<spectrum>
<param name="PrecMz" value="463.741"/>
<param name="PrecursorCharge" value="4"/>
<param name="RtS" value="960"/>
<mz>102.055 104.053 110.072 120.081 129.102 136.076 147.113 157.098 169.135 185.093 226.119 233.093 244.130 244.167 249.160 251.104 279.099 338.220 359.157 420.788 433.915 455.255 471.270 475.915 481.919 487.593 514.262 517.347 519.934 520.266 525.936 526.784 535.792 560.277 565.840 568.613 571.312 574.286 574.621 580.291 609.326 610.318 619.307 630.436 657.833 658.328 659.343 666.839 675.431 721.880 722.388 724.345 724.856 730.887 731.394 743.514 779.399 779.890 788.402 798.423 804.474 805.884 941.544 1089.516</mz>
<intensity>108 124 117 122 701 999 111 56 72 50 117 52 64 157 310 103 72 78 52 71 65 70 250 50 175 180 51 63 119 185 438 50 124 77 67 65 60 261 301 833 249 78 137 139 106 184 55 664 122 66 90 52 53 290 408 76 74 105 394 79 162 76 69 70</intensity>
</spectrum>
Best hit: LYDKDFEHEFRKPK
Chance of being right: 0.99
Calculated mass: 1850.9315 Da | Intensity explained: 72% | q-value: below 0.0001 | Species: Methanococcus maripaludis | Stretches of unproven order: F10-K12
Peak identities:
102.06,imm(E)
110.07,imm(H)
120.08,imm(F)
129.10,y1-H2O
136.08,imm(Y)
147.11,y1
244.13,internal-DK
244.17,y2
249.16,a2
251.10,internal-YD-CO
279.10,internal-YD
338.22,y5++
359.16,internal-DKD
471.27,y7++
487.59,y11+++
525.94,y12+++
526.78,y8-H2O++
535.79,y8++
580.29,y13+++
609.33,y9++
657.83,y10-H2O++
658.33,y10-NH3++
666.84,y10++
675.43,y5
721.88,y11-H2O++
722.39,y11-H2O++ M+1
730.89,y11++
731.39,y11++ M+1
779.40,y12-H2O++
779.89,y12-NH3++
788.40,y12++
804.47,y6

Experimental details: The study covers Nitratidesulfovibrio vulgaris str. Hildenborough and Methanococcus maripaludis S2. Sample details: treatment: monoculture; material: whole cells; medium: CCMA medium, anaerobic, 37 °C; time: stationary phase. The proteins were cleaved with trypsin. Precursors were fragmented using HCD; instrument: Orbitrap Exploris 480.